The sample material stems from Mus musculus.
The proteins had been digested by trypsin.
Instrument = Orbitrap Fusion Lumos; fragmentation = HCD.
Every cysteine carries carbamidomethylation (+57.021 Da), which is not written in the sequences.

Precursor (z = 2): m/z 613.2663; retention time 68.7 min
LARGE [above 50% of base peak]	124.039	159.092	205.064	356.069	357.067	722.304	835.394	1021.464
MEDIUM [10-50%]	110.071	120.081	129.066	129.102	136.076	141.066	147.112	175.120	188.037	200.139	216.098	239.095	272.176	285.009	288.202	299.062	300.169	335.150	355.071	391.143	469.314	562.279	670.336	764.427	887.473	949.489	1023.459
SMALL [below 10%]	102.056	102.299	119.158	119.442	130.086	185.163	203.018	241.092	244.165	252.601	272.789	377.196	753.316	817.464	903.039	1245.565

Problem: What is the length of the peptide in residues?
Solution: It contains 9 residues.

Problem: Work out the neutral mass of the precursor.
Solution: Result 1224.518 Da; calc: (m/z − 1.00728) × 2.

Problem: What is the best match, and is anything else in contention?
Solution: GM(+15.99)WICQVCR, almost certain

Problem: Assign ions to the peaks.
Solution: {"y5": 722.304, "b2": 205.064, "y6": 835.394, "y7": 1021.464, "immonium W": 159.092, "b3": 391.143, "y2": 335.150, "y1": 175.120, "y4": 562.279, "b2-CH4SO": 141.066}

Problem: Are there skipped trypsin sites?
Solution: No, none.

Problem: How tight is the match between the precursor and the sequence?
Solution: That is an error of -1.8 ppm, since the calculated m/z is 613.2674.

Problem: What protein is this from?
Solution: Histone acetyltransferase KAT6B (Kat6b, Q8BRB7), residues 311 to 319.

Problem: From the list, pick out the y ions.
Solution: y1, y2, y4, y5, y6 and y7.